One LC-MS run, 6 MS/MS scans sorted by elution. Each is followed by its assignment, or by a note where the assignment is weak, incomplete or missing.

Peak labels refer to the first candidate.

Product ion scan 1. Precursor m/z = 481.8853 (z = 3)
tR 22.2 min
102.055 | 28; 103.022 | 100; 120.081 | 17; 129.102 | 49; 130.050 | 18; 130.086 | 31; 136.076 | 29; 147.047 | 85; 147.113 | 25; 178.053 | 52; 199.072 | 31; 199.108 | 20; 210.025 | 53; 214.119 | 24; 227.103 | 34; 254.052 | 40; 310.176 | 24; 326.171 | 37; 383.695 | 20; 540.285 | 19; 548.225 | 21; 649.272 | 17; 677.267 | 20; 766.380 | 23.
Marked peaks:
y1 +K: 147.11
y2 +Y: 310.18
y4 +VM: 540.29
y6 +PE: 766.38
y6++: 383.70
b5: 548.23
b6 +E: 677.27
y1-H2O: 129.10
y1-NH3: 130.09
a6: 649.27
internal-PEV: 326.17
Imm-E: 102.06
Imm-Y: 136.08
Hits:
- GRC(cam)SSEPEVMYK at M+1 (0.90)
PTMs: carbamidomethylation on C3; Formula: C59H95N17O21S2; Theoretical neutral mass: 1441.6330 Da

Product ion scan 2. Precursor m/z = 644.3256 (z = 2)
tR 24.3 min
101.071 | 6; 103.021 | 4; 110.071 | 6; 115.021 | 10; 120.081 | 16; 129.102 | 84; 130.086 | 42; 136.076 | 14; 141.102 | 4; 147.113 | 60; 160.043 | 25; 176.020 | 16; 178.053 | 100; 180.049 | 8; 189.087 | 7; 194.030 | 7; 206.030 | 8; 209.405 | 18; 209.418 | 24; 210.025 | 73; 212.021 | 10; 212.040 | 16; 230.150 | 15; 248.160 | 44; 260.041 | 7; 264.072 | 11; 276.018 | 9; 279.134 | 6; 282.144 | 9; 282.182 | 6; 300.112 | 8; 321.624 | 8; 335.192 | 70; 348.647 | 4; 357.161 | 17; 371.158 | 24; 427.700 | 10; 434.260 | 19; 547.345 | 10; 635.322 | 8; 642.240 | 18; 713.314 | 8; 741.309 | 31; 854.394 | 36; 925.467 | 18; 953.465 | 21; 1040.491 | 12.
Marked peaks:
y1 +K: 147.11
y2 +T: 248.16
y3 +S: 335.19
y4 +V: 434.26
y5 +L: 547.35
b2 +C(pyrocam)R: 300.11
b5 +NNN: 642.24
b5++: 321.62
b6 +V: 741.31
b6++: 371.16
b7 +L: 854.39
b7++: 427.70
b8 +V: 953.47
b9 +S: 1040.49
y1-H2O: 129.10
y1-NH3: 130.09
y2-H2O: 230.15
a6: 713.31
a8: 925.47
precursor-H2O++: 635.32
internal-ST: 189.09
Hits:
- C(pyrocam)RNNNVLVSTK (0.75)

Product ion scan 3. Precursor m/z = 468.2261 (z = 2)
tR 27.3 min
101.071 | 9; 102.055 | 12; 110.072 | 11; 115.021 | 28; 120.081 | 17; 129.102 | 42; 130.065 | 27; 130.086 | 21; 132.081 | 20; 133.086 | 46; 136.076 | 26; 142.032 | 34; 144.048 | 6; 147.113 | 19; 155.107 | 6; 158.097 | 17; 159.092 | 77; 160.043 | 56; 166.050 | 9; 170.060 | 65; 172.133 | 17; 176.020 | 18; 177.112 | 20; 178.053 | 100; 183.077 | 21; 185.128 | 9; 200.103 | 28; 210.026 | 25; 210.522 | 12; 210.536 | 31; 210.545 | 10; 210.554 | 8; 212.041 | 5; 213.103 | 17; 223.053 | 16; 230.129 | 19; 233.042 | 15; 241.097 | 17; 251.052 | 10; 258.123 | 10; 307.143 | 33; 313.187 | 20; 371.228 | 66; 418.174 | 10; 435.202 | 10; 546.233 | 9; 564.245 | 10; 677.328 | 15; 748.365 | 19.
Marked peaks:
y1 +K: 147.11
y2 +C(cam): 307.14
y3 +Q: 435.20
y4 +E: 564.25
y5 +L: 677.33
y6 +A: 748.37
b2 +WA: 258.12
y1-H2O: 129.10
y1-NH3: 130.09
y3-NH3: 418.17
y4-H2O: 546.23
a2: 230.13
Imm-Q: 101.07
Imm-E: 102.06
Imm-W: 159.09
Hits:
- WALEQC(cam)K at M+1 (0.99)
PTMs: carbamidomethylation on C6; Formula: C41H63N11O12S; Theoretical neutral mass: 933.4378 Da

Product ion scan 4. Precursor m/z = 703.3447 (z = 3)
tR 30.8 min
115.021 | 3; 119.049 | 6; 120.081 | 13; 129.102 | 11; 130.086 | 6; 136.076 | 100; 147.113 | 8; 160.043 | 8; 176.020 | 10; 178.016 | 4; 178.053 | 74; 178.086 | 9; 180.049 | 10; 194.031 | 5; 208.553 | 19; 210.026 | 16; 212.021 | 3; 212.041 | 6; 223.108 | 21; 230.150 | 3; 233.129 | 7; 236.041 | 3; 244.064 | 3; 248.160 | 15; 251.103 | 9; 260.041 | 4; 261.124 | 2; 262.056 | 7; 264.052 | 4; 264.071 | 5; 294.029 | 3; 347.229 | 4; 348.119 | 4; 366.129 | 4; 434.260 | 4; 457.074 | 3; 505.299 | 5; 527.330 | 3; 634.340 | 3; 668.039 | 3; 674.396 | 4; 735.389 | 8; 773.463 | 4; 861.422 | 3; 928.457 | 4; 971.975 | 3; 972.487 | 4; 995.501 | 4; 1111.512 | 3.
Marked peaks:
y1 +K: 147.11
y2 +T: 248.16
y3 +V: 347.23
y4 +S: 434.26
y5 +A: 505.30
y6 +E: 634.34
y7 +T: 735.39
y9 +PY: 995.50
y17++: 928.46
y18++ +S: 971.98
b2 +YS: 251.10
b3 +D: 366.13
b10: 1111.51
y1-H2O: 129.10
y1-NH3: 130.09
y2-H2O: 230.15
b3-H2O: 348.12
a2: 223.11
internal-PY-CO: 233.13
internal-PY: 261.12
Imm-F: 120.08
Imm-Y: 136.08
Hits:
- YSDATGRVFNPYTEASVTK at M+2 (0.99)
PTMs: none; Formula: C93H140N24O32; Theoretical neutral mass: 2105.0065 Da

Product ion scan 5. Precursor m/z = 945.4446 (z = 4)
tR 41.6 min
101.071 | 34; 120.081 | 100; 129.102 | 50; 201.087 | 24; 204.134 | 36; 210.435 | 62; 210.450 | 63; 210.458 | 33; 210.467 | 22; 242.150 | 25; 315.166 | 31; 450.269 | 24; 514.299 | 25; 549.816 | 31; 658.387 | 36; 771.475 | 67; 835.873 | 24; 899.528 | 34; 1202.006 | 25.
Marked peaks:
y2 +GK: 204.13
y14++: 835.87
y21++: 1202.01
b6: 658.39
b7 +L: 771.48
b8 +Q: 899.53
b8++: 450.27
b9++ +Q: 514.30
b10++ +A: 549.82
y1-H2O: 129.10
y3-H2O: 315.17
internal-AE: 201.09
internal-LQ: 242.15
Imm-Q: 101.07
Imm-F: 120.08
Hits:
- LSTRSILQQAEFGGVEC(cam)TEPLEKFDDC(cam)FGEEGK at M+2 (0.90)
PTMs: carbamidomethylation on C17 and carbamidomethylation on C27; Formula: C162H250N42O58S2; Theoretical neutral mass: 3775.7346 Da

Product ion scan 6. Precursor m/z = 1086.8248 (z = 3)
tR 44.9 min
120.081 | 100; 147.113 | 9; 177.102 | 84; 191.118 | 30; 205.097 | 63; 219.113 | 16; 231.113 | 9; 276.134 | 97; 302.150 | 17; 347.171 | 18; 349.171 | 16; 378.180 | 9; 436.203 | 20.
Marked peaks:
y1 +K: 147.11
y3 +SD: 349.17
y4 +S: 436.20
y7++ +GSL: 347.17
b2 +GF: 205.10
b3 +A: 276.13
a2: 177.10
internal-FA-CO: 191.12
internal-FA: 219.11
Imm-F: 120.08
Hits:
- GFAFAGLQNSIEC(cam)WC(cam)GNQFGRYGSLSSDK at M+2 (0.60)

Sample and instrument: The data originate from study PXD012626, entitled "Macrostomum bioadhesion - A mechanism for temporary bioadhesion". The biological source of the sample is Macrostomum lignano. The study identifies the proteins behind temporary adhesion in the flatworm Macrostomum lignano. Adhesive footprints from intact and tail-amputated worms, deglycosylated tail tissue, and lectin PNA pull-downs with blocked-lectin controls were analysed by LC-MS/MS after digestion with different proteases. Recorded for this sample: strain: DV1; material: adhesive footprints. The proteins underwent trypsin digestion. Data were collected with HCD fragmentation on Q Exactive.